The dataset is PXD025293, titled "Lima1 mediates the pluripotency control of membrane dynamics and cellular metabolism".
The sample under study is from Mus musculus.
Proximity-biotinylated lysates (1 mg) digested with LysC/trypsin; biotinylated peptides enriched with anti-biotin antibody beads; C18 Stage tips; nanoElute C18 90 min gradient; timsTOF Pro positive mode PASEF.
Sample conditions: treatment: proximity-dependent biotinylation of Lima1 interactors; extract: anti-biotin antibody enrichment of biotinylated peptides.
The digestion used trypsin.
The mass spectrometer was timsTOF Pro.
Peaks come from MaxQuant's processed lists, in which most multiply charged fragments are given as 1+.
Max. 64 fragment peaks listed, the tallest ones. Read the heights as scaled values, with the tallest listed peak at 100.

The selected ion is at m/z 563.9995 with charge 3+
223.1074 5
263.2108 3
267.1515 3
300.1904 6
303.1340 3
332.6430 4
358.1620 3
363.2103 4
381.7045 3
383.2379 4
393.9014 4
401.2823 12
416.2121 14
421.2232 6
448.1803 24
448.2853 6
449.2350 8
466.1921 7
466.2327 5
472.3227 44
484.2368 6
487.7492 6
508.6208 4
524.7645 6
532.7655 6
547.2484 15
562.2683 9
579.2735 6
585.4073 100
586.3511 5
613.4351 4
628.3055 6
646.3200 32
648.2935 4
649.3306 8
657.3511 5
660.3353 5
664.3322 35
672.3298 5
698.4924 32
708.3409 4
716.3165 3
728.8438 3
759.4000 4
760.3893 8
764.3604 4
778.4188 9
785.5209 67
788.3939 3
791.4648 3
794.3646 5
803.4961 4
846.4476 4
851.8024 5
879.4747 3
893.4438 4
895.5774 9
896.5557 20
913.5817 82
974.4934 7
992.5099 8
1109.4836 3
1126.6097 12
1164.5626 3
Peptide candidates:
1. VVYSNTIQSIIAIIR (very strong)
Modified residues: none; Molecular formula: C77H132N20O22; Error: -3.4 ppm; Intensity explained: 67%; Backbone bonds with an ion: 8 of 14; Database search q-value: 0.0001; Specificity: one end was not made by the enzyme; Order not fixed by the main ion series: V1-S4, N5-T6, I13-R15
Ion assignments:
mz,ion
401.2823,y3
472.3227,y4
585.4073,y5
698.4924,y6
785.5209,y7
913.5817,y8
449.2350,b4
664.3322,b6
992.5099,b9
895.5774,y8-H2O
896.5557,y8-NH3
448.2853,y8-H2O^2
646.3200,b6-H2O
759.4000,b7-H2O
760.3893,b7-NH3
974.4934,b9-H2O
416.2121,internal SNTI
466.1921,internal YSNT